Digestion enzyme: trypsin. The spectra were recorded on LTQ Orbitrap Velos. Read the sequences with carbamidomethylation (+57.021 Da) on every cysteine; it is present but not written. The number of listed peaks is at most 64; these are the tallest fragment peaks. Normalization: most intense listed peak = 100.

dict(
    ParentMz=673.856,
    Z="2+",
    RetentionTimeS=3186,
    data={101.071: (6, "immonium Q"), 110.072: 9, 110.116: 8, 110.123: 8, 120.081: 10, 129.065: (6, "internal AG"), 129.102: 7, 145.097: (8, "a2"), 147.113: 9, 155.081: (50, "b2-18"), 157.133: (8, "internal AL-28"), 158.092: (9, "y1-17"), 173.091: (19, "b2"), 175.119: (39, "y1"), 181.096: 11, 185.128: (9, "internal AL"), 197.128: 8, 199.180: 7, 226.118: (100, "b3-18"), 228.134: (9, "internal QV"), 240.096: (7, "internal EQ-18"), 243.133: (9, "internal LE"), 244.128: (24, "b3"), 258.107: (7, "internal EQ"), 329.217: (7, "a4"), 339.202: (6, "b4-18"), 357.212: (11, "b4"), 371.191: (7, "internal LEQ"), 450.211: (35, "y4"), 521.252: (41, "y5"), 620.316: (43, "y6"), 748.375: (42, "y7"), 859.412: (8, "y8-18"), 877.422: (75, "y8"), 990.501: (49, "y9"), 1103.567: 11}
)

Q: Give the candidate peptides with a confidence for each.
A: ATALLEQVAGSMR - 99%

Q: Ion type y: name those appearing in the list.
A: y1, y4, y5, y6, y7, y8 and y9.